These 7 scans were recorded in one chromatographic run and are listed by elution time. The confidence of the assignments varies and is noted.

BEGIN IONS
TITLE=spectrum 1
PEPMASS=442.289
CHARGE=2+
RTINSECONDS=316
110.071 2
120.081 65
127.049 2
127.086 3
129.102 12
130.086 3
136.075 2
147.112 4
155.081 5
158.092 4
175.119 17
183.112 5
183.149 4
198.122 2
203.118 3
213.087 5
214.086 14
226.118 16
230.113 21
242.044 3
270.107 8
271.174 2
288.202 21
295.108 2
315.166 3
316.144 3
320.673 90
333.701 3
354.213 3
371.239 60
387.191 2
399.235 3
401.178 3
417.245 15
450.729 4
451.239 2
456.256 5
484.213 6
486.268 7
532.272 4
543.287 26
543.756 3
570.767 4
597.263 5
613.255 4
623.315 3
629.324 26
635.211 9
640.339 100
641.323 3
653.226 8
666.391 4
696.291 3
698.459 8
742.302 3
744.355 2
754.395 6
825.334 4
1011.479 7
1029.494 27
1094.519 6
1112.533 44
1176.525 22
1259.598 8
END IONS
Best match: unassigned
Some peaks fit a peptide that may have been co-isolated: FM[Oxidation]ERDPDELR (3+, m/z 441.87): 175.119 y1 | 288.202 y2 | 417.245 y3 | 532.272 y4 | 629.324 y5 | 744.355 y6 | 1029.494 y8 | 1176.525 y9

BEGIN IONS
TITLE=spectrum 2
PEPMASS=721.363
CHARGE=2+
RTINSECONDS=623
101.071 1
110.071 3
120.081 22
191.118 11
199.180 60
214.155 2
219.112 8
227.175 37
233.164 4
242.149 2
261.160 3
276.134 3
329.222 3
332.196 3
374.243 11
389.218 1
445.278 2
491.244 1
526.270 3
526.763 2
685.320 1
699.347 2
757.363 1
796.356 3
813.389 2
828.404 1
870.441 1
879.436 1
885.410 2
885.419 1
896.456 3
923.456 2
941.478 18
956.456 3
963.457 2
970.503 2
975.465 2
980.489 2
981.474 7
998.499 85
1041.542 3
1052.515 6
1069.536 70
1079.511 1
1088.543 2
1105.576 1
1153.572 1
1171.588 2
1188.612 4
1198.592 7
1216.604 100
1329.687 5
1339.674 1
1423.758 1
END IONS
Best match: not identified

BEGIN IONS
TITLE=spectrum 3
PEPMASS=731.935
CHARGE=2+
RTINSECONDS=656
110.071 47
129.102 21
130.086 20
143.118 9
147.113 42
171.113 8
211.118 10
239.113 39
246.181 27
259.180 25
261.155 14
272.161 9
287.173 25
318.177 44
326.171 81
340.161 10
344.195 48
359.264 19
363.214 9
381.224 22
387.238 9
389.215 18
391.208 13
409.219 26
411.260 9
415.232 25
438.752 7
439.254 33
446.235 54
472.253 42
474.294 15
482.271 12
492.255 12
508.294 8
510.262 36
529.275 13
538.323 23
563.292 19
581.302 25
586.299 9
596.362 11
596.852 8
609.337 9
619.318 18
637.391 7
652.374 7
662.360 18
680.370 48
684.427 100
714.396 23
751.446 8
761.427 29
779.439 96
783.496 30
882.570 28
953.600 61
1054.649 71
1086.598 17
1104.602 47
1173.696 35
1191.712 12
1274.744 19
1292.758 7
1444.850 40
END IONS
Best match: unassigned

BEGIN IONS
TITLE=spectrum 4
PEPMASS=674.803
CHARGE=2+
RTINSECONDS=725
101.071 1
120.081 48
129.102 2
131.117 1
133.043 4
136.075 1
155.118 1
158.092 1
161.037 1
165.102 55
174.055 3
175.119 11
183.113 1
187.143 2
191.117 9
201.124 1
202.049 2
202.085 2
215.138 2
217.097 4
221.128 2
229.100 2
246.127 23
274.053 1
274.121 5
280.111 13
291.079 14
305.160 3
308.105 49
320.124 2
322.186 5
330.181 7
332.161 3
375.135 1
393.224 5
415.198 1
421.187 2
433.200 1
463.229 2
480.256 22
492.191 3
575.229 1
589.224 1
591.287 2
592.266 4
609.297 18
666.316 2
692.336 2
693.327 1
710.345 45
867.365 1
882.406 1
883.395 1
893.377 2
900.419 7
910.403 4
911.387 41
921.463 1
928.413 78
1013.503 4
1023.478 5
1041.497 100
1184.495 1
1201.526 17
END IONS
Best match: no confident match

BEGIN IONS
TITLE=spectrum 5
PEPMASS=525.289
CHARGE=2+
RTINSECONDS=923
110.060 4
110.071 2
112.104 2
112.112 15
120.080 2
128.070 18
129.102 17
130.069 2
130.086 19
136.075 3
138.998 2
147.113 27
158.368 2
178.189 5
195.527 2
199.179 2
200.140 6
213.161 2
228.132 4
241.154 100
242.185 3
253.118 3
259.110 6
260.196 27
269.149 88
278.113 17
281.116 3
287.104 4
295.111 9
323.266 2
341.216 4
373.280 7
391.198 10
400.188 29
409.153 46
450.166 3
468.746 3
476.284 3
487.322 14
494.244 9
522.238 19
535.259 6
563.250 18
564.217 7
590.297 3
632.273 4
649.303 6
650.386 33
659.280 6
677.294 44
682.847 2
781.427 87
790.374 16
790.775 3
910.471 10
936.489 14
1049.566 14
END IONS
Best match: NERYNIIK 0.75; alternatively other 0.25
Peak assignments: 129.102 y1-H2O | 130.086 y1-NH3 | 136.075 imm(Y) | 147.113 y1 | 242.185 y2-H2O | 260.196 y2 | 341.216 int NII | 373.280 y3 | 391.198 int YNI | 400.188 b3 | 487.322 y4 | 535.259 a4 | 563.250 b4 | 649.303 a5 | 650.386 y5 | 659.280 b5-H2O | 677.294 b5 | 790.374 b6 | 1049.566 precursor

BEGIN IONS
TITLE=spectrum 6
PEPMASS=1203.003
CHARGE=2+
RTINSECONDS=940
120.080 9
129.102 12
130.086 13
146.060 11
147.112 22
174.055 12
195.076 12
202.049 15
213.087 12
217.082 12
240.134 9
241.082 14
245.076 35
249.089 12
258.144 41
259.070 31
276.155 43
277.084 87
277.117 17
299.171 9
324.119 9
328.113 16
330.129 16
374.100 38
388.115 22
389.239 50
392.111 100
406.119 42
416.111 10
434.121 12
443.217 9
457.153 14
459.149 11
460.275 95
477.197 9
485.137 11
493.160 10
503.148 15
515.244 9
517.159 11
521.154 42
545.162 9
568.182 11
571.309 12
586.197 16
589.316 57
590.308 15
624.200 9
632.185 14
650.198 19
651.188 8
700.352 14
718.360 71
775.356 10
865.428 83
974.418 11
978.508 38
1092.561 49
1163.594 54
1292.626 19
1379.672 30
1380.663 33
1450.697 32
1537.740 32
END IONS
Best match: not identified

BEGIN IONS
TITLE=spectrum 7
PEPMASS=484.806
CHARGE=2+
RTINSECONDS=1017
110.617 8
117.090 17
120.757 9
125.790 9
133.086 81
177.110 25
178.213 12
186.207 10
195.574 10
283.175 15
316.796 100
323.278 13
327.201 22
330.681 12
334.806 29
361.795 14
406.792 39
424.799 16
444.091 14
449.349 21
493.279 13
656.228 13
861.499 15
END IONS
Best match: unassigned

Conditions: The data also served to build spectral libraries for DIA and PRM assays of SARS-CoV-2 proteins. Cell line proteomes, likely fractionated for deep coverage and in part stable isotope labelled; LC-MS/MS on Orbitrap Fusion Lumos; reprocessed with MaxQuant. Proteins were subjected to digestion with trypsin. Instrument for these spectra: Orbitrap Fusion Lumos.